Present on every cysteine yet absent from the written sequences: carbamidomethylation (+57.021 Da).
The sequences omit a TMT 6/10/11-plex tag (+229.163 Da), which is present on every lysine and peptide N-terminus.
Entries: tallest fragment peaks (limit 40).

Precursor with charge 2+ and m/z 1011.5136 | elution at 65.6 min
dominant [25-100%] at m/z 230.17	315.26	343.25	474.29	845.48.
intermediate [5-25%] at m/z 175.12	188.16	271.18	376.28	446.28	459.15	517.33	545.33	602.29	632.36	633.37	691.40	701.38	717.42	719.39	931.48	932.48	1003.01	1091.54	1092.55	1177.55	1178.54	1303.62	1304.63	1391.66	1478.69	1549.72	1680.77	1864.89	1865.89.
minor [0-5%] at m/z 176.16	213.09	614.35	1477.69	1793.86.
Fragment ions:
175.12	y1
213.09	int. PD
230.17	tag ion
271.18	y2-NH3
315.26	a1
343.25	b1
459.15	int. PDMD
474.29	b2
517.33	a3
545.33	b3
614.35	b4-H2O
632.36	b4
691.40	a5
701.38	b5-H2O
717.42	y7
719.39	b5
845.48	y8
931.48	b7
932.48	b7 isotope
1003.01	p-NH3++
1091.54	y10
1092.55	y10 isotope
1177.55	b9
1303.62	y12
1477.69	b12
Candidates: {"IMASSPDMDQATVSALR": 0.99}
Chemical formula: C81[13C]4H145N22[15N]O29S2 | Mass error: +0.1 ppm | Intensity explained: 76% | Bond coverage: 10 of 16 | Measured neutral mass: 2021.013 Da | Residues whose order the peaks leave open: P6-D7, M8-D9, A11-T12, V13-L16

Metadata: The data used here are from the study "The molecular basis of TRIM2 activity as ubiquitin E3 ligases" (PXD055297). Organisms in this study: Homo sapiens and Mus musculus. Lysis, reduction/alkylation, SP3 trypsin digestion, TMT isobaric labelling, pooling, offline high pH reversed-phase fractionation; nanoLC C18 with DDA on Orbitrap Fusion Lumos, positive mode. The sample: method: TMT isobaric labelling, high pH reversed-phase fractionation, nanoLC-MS/MS DDA; fraction: fraction 11. Proteins were proteolysed with trypsin. Which fragmentation method? HCD.